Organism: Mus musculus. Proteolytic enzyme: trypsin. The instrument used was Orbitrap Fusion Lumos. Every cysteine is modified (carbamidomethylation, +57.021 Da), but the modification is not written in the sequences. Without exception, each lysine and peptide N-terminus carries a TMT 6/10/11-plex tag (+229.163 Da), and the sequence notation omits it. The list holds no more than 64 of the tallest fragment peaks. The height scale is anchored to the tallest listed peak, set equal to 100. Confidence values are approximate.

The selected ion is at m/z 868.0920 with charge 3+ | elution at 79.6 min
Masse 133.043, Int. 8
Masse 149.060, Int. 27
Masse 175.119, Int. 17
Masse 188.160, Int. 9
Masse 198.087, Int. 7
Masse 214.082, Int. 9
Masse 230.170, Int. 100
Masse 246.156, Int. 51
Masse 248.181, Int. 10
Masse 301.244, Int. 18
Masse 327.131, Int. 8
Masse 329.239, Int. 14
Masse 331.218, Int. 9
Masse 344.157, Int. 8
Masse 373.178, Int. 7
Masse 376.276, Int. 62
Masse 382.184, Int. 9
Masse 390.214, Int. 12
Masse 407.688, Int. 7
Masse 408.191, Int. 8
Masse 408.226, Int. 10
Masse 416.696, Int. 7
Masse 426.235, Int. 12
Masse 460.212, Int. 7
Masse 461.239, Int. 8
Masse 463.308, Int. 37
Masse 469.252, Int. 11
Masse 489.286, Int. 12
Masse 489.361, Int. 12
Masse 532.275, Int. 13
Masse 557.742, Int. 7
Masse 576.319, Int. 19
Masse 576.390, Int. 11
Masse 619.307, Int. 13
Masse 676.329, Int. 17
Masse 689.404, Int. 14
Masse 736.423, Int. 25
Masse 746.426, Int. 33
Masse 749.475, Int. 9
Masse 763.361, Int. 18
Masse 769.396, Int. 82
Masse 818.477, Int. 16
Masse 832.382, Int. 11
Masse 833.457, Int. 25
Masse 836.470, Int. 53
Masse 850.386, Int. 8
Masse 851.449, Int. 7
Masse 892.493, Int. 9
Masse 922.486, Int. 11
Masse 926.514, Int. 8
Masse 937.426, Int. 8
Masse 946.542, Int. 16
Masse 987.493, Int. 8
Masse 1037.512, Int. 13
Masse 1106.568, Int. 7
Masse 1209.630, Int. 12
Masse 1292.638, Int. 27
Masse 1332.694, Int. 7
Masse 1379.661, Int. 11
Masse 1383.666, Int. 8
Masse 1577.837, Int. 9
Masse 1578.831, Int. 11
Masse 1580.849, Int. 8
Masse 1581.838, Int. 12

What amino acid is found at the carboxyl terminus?
It is lysine (K).

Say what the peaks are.
immonium C(cam): 133.043
tag ion: 230.170
y1: 376.276
b2: 461.239
y2: 489.361
b3: 532.275
y3: 576.390
b4: 619.307
b5: 676.329
y4: 736.423
b6: 763.361
b7-H2O: 832.382
b7: 850.386
y5: 851.449
y6: 922.486
b8: 937.426
y7: 1037.512

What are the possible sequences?
CAASGSSSSGSAAAALDADCSLK [high]

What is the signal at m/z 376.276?
Ion y1 is the peak at m/z 376.276: the last residue (K), charge 1+.